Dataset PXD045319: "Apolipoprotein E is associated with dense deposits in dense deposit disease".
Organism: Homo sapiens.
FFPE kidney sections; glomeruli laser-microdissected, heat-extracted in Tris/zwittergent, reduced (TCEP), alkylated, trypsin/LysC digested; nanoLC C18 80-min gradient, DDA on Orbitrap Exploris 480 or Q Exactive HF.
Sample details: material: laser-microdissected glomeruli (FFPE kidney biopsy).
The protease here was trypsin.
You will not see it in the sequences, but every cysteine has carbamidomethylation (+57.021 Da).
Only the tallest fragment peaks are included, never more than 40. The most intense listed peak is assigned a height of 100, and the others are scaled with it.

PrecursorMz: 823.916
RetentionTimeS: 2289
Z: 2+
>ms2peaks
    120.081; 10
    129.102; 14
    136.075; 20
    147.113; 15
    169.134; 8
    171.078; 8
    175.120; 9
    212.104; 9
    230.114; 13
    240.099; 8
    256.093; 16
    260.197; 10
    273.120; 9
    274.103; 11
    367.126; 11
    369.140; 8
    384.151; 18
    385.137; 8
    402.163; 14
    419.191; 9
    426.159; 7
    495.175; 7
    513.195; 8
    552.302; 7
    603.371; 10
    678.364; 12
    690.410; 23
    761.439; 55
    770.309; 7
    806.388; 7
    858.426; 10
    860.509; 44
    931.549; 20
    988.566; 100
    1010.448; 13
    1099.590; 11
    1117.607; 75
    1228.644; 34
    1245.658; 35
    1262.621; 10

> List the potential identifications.
DGTQQEGAVASTELLK
Confidence: 99%

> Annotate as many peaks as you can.
988.57 (y10); 1117.61 (y11); 761.44 (y7); 860.51 (y8); 1245.66 (y12); 1228.64 (y12-NH3); 690.41 (y6); 931.55 (y9); 384.15 (b4-H2O); 256.09 (b3-H2O); 147.11 (y1); 129.10 (y1-H2O); 402.16 (b4); 230.11 (int(TQ)); 678.36 (y13-H2O^2); 1099.59 (y11-H2O); 274.10 (b3); 260.20 (y2); 603.37 (y5); 212.10 (int(TQ-H2O)); 385.14 (b4-NH3); 513.20 (b5-NH3)

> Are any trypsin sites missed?
Count: 0.

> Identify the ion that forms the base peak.
The annotation at m/z 988.566 is y10, which stands for the last 10 residues (GAVASTELLK), charge 1+.

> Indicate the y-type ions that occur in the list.
y1, y2, y5, y6, y7, y8, y9, y10, y11 and y12.

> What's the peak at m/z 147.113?
m/z 147.113: y1, the last residue (K), charge 1+.